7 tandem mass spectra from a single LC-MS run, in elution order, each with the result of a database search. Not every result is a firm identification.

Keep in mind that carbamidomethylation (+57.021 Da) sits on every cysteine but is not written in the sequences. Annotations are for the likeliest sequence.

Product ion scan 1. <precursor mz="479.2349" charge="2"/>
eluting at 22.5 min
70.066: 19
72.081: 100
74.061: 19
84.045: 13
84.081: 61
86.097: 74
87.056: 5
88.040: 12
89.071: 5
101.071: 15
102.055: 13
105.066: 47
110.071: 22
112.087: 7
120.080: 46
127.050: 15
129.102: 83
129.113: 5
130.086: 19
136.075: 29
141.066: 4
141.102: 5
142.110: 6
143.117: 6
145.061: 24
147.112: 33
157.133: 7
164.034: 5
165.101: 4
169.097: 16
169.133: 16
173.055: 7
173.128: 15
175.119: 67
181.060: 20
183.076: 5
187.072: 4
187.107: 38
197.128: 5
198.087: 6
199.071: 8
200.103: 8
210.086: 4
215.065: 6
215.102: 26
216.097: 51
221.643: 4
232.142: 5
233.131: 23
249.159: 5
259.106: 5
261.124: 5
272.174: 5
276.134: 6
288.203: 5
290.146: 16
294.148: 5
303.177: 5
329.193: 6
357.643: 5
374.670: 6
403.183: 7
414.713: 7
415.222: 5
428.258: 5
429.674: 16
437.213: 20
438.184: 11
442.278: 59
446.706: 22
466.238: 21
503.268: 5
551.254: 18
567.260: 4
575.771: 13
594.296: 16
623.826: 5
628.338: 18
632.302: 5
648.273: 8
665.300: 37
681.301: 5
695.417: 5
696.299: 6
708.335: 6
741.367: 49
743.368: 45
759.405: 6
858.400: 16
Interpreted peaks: 84.045 imm Q-NH3 | 101.071 imm Q | 112.087 imm R-NH3 | 120.080 imm F | 129.113 imm R | 136.075 imm Y | 175.119 y1 | 198.087 b2-H2O | 199.071 b2-NH3 | 216.097 b2 | 303.177 y2 | 466.238 y3 | 594.296 y4 | 741.367 y5
Hits:
* SQFQYQR with an M+1 precursor 98%
Neutral mass: 956.455 Da (M+1 peak)

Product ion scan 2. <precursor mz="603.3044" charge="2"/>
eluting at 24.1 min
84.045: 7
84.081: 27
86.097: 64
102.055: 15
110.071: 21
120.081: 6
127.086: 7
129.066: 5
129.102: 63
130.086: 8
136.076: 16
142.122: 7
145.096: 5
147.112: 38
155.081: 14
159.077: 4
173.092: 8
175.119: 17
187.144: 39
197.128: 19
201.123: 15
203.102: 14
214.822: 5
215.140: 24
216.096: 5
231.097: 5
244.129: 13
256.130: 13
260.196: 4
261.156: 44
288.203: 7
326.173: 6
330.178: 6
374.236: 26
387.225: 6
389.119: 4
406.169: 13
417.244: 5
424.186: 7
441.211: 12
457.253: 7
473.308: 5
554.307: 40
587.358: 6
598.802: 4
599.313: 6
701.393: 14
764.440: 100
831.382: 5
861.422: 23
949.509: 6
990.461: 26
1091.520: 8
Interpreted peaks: 84.045 imm E-H2O | 84.081 imm K-NH3 | 86.097 imm L/I | 102.055 imm E | 129.102 y1-H2O | 130.086 y1-NH3 | 147.112 y1 | 187.144 a2 | 197.128 b2-H2O | 203.102 internal TE-CO | 215.140 b2 | 231.097 internal TE | 244.129 y2-NH3 | 261.156 y2 | 326.173 b3-H2O | 374.236 y3 | 473.308 y4 | 587.358 y5 | 701.393 y6 | 831.382 b7 | 861.422 y7 | 990.461 y8 | 1091.520 y9
Hits:
* LTECNNVINK with an M+1 precursor 99%
Neutral mass: 1204.594 Da (M+1 peak)

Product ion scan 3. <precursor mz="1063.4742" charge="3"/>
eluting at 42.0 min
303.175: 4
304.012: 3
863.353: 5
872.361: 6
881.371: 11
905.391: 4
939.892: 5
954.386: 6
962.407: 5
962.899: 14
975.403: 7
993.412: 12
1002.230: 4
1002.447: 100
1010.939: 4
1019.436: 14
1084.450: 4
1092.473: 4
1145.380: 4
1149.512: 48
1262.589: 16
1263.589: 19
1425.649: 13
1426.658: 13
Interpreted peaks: 303.175 y2 | 872.361 b15-H2O^2 | 881.371 b15^2 | 905.391 y7 | 954.386 b16-NH3^2 | 962.899 b16^2 | 975.403 b8-H2O | 993.412 b8 | 1002.447 y8 | 1010.939 b17-NH3^2 | 1019.436 b17^2 | 1084.450 b18-NH3^2 | 1149.512 y9 | 1262.589 y10 | 1263.589 y10 iso1 | 1425.649 y11 | 1426.658 y11 iso1
Hits:
* ECHNITHTPQENN(+0.98)GQYLFPSEQEEQR with an M+2 precursor 45%
* ECHNITHTPQENNGQYLFPSEQEEQR with an M+3 precursor 35%
* ECHNITHTPQEN(+0.98)NGQYLFPSEQEEQR with an M+2 precursor 10%
Deamidation and a 13C precursor both add about 1 Da.
Neutral mass: 3187.401 Da (M+2 peak)

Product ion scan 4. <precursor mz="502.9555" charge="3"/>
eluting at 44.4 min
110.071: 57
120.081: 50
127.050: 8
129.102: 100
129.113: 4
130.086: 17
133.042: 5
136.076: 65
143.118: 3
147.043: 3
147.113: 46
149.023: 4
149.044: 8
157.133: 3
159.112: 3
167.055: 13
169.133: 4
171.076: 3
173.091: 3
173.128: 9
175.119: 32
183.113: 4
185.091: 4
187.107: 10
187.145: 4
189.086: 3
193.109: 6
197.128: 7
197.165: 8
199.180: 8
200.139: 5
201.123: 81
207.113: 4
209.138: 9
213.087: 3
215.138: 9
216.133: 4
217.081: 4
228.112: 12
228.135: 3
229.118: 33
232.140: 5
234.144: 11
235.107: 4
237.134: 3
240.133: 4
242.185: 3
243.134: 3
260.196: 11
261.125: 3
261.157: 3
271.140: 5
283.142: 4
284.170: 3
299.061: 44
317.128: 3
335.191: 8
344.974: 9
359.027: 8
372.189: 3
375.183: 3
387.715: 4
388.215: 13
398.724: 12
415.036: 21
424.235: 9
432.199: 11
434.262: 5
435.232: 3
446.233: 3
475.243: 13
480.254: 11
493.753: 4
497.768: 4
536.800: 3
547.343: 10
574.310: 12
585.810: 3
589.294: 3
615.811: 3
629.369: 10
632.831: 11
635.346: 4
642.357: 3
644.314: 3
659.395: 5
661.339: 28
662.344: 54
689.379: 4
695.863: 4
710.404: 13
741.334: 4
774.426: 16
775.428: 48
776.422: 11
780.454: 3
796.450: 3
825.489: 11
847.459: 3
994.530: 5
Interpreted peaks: 110.071 imm H | 120.081 imm F | 129.102 y1-H2O | 130.086 y1-NH3 | 136.076 imm Y | 147.113 y1 | 216.133 y2-H2O | 234.144 y2 | 242.185 b2 | 271.140 internal NGV | 335.191 y3 | 398.724 b7^2 | 424.235 y7^2 | 434.262 y4 | 480.254 b8^2 | 497.768 y8^2 | 536.800 b9^2 | 547.343 y5 | 632.831 y11^2 | 642.357 b6-NH3 | 659.395 b6 | 689.379 y12^2 | 710.404 y6 | 796.450 b7 | 847.459 y7 | 994.530 y8
Hits:
* KINGVFHYIVTSK with an M+1 precursor 99%
Neutral mass: 1505.845 Da (M+1 peak)

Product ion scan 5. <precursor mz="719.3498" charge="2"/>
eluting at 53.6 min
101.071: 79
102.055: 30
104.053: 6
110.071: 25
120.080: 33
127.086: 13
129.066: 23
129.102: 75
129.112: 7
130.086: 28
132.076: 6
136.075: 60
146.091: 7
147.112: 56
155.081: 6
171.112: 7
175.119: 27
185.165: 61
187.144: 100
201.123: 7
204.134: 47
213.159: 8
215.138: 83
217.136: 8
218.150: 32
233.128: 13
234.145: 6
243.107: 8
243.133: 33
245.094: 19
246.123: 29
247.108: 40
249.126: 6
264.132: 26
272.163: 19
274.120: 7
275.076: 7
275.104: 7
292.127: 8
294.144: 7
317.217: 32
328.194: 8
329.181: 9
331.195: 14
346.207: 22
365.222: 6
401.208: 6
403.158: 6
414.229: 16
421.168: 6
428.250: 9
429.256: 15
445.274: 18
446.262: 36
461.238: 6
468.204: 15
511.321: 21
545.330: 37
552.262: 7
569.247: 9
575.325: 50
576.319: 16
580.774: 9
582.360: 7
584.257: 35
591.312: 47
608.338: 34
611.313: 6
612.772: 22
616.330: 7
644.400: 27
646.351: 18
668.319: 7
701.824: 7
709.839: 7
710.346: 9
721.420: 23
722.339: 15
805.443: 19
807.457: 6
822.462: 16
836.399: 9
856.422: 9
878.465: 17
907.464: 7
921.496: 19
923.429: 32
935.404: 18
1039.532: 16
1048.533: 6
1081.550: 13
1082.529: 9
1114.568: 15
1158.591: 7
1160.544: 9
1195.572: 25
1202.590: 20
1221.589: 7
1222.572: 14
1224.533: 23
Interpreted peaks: 102.055 imm E | 104.053 imm M | 120.080 imm F | 129.102 y1-H2O | 130.086 y1-NH3 | 147.112 y1 | 185.165 a2 | 201.123 y2-NH3 | 213.159 b2 | 218.150 y2 | 365.222 y3 | 552.262 y10-CH4SO^2 | 580.774 y11-CH4SO^2 | 584.257 y10^2 | 591.312 y5 | 612.772 y11^2 | 709.839 p-H2O^2 | 710.346 p-H2O^2 iso1 | 836.399 y7 | 923.429 y8 | 1160.544 y11-CH4SO | 1224.533 y11
Hits:
* VIGPM(+15.99)SNMPEFAK with an M+1 precursor 95%
Neutral mass: 1436.685 Da (M+1 peak)
Another precursor seems to contribute: LENCNYVVELGK/2 at m/z 719.36, with 204.134 y2 | 243.133 b2 | 317.217 y3 | 446.262 y4 | 545.330 y5 | 644.400 y6 | 807.457 y7 | 921.496 y8 | 1195.572 y10

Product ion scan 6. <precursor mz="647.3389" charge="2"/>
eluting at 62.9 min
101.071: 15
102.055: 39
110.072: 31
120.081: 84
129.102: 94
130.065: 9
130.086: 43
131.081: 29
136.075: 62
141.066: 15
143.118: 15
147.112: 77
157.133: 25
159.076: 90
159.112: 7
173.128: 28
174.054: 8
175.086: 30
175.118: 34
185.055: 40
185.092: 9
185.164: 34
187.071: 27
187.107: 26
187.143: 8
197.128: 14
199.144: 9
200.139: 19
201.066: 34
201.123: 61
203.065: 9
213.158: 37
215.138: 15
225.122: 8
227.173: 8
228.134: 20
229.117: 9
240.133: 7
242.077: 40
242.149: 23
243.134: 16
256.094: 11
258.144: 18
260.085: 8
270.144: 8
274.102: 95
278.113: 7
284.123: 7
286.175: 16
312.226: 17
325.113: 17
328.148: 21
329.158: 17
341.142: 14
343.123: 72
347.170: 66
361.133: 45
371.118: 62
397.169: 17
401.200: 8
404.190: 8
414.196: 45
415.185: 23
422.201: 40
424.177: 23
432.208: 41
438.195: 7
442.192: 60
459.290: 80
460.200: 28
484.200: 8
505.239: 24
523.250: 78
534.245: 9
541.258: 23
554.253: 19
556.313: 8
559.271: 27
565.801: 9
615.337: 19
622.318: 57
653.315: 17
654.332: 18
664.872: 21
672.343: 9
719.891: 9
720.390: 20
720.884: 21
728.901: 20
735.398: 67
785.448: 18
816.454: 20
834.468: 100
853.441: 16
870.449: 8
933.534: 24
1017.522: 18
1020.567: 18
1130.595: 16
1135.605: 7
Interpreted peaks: 129.102 y1-H2O | 130.086 y1-NH3 | 131.081 a2 | 141.066 b2-H2O | 147.112 y1 | 159.076 b2 | 240.133 internal VTG-H2O | 242.077 internal GDS-H2O | 256.094 b3-H2O | 258.144 internal VTG | 260.085 internal GDS | 274.102 b3 | 286.175 internal SVV | 312.226 internal VVI | 343.123 b4-H2O | 347.170 y2-H2O | 361.133 b4 | 401.200 internal DSVV | 404.190 y3-H2O | 422.201 y3 | 432.208 a5 | 442.192 b5-H2O | 460.200 b5 | 505.239 y4-H2O | 523.250 y4 | 541.258 b6-H2O | 559.271 b6 | 622.318 y5 | 672.343 b7 | 735.398 y6 | 816.454 y7-H2O | 834.468 y7 | 933.534 y8 | 1020.567 y9 | 1135.605 y10
Hits:
* TGDSVVIVTGW(+31.99)K 90%
Error: +1.6 ppm
Neutral mass: 1292.663 Da

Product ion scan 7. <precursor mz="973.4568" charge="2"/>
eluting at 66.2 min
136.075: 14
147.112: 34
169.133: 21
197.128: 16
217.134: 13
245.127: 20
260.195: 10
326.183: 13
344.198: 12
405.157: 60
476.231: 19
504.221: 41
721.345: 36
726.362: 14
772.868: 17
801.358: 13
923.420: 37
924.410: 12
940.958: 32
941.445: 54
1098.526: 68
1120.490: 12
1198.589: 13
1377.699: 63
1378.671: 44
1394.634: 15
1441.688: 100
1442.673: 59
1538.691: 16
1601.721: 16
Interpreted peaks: 136.075 imm Y | 147.112 y1 | 169.133 a2 | 197.128 b2 | 217.134 internal PF-CO | 245.127 internal PF | 260.195 y2 | 326.183 b3-H2O | 344.198 b3 | 405.157 internal PFC | 476.231 a4 | 504.221 b4 | 721.345 y13^2 | 726.362 y6 | 801.358 y14^2 | 923.420 y16^2 | 940.958 p-CH4SO^2 | 1098.526 y10 | 1120.490 b10 | 1441.688 y13 | 1601.721 y14
Hits:
* VPFCPM(+15.99)VGSEVYSSEIK with an M+1 precursor 98%
Neutral mass: 1944.899 Da (M+1 peak)

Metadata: Species: Nasonia vitripennis. Digestion: trypsin. Spectra from Q Exactive HF.